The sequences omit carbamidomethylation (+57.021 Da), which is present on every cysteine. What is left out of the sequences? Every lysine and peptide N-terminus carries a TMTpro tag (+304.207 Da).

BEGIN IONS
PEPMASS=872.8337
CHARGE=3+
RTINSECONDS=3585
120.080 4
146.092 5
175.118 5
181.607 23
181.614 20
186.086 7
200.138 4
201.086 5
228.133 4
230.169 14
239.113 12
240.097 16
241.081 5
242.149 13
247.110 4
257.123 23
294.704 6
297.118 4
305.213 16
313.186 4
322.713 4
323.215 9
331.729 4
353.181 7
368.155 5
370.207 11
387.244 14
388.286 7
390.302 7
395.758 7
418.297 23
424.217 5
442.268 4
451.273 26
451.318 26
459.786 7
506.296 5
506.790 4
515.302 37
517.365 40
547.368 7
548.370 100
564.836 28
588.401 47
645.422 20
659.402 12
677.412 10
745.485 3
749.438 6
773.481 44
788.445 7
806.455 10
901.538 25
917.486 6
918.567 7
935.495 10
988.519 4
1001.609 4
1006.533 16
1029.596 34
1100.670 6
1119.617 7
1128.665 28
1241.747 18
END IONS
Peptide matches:
1. LVAGQQQVLQQLAEEEPK (prob. 99%)
Modified residues: only the fixed ones
Chemical formula: C103[13C]14H196N26[15N]4O36
Monoisotopic mass: 2615.4780 Da
Mass error: +0.5 ppm
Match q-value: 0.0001
Residues whose order the peaks leave open: none
Peaks accounted for: y_1 = 451.318, y_2 = 548.370, y_3 = 677.412, y_4 = 806.455, y_5 = 935.495, y_6 = 1006.533, y_7 = 1119.617, b_1 = 418.297, b_2 = 517.365, b_3 = 588.401, b_4 = 645.422, b_5 = 773.481, b_6 = 901.538, b_7 = 1029.596, b_8 = 1128.665, b_9 = 1241.747, y_3-H2O = 659.402, y_4-H2O = 788.445, y_5-H2O = 917.486, y_6-H2O = 988.519, a_1 = 390.302, a_5 = 745.485, a_8 = 1100.670, internal GQ = 186.086, internal QV-CO = 200.138, internal AE = 201.086, internal QV = 228.133, internal LQ = 242.149, internal QQ = 257.123, internal QLA = 313.186, internal LQQ = 370.207, whole tag = 305.213

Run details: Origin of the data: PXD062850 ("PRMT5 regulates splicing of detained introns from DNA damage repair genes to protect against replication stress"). The sample was obtained from Homo sapiens. Digestion enzyme: trypsin. How were the spectra acquired? On Orbitrap Eclipse, using HCD.